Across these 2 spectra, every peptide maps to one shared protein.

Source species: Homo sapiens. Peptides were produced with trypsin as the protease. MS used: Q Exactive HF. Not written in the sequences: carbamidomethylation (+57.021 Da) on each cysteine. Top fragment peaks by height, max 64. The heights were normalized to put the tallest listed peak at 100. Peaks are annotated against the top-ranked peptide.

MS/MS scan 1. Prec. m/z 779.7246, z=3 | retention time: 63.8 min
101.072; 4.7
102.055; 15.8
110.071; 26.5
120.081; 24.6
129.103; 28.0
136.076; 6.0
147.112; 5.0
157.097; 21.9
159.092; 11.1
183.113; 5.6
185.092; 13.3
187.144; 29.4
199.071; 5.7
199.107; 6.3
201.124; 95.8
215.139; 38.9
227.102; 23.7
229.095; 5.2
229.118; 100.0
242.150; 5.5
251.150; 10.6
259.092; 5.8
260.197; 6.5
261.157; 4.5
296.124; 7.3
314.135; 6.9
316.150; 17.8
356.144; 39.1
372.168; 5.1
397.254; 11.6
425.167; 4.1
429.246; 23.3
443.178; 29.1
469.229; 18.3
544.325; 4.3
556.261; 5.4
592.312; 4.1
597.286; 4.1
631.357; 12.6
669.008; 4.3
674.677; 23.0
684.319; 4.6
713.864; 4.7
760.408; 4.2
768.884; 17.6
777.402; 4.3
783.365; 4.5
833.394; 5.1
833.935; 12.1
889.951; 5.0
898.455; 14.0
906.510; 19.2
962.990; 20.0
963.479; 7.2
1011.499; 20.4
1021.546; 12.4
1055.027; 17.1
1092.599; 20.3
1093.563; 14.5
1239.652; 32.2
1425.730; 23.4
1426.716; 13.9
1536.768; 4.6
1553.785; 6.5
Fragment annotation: imm(Q) = 101.072, imm(E) = 102.055, imm(H) = 110.071, imm(F) = 120.081, y1-H2O = 129.103, y1 = 147.112, int SP-CO = 157.097, imm(W) = 159.092, int SP = 185.092, int PE-CO = 199.107, a2 = 201.124, int PE = 227.102, b2 = 229.118, int IQ = 242.150, int HL = 251.150, int EE = 259.092, y2 = 260.197, int ESP-H2O = 296.124, int ESP = 314.135, b3 = 316.150, int PEE = 356.144, int SFH = 372.168, y3 = 397.254, int ESPE = 443.178, int PEEI = 469.229, y4 = 544.325, int PEEIQ = 597.286, y5 = 631.357, y16+++ = 674.677, y6-H2O = 760.408, y12-NH3++ = 768.884, y12++ = 777.402, int PEEIQW = 783.365, y13++ = 833.935, y14-NH3++ = 889.951, y14++ = 898.455, y7 = 906.510, y15++ = 962.990, y16++ = 1011.499, y8 = 1021.546, y17++ = 1055.027, y10 = 1239.652, y11 = 1425.730, y12-NH3 = 1536.768, y12 = 1553.785
Peptide candidates:
1) VESPEEIQWFADKFSFHLK (prob. 99%)

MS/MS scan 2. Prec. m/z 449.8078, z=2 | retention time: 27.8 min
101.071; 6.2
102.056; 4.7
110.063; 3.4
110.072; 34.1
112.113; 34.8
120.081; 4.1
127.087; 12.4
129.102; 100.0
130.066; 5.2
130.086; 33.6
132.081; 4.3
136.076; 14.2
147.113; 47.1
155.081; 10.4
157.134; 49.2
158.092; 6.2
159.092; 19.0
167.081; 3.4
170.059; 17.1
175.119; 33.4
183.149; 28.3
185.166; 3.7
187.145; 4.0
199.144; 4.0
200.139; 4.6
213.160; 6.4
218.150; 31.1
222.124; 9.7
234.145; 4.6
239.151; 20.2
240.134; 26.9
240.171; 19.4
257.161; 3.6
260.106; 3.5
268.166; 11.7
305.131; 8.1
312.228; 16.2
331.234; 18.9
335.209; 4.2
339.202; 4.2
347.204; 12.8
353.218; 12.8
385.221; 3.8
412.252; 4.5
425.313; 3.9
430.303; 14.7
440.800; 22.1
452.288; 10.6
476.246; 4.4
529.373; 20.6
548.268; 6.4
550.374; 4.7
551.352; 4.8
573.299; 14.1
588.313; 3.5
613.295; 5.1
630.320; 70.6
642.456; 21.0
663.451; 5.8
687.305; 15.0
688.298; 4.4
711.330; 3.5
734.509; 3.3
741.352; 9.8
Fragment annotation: a1 = 101.071, y1-H2O = 129.102, y1-NH3 = 130.086, y1 = 147.113, y2-H2O = 200.139, y2 = 218.150, b2-H2O = 239.151, b2-NH3 = 240.134, b2 = 257.161, int IVV = 312.228, y3 = 331.234, b3-NH3 = 353.218, int IVVI = 425.313, y4 = 430.303, precursor-H2O++ = 440.800, b4-NH3 = 452.288, y5 = 529.373, b5-H2O = 550.374, b5-NH3 = 551.352, y6 = 642.456, b6-H2O = 663.451
Peptide candidates:
1) QKIVVIAK (prob. 99%)

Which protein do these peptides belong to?
Citramalyl-CoA lyase, mitochondrial (CLYBL, Q8N0X4).

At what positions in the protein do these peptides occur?
VESPEEIQWFADKFSFHLK (138-156), QKIVVIAK (227-234).

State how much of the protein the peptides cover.
Together they cover 27 out of 340 residues (8%).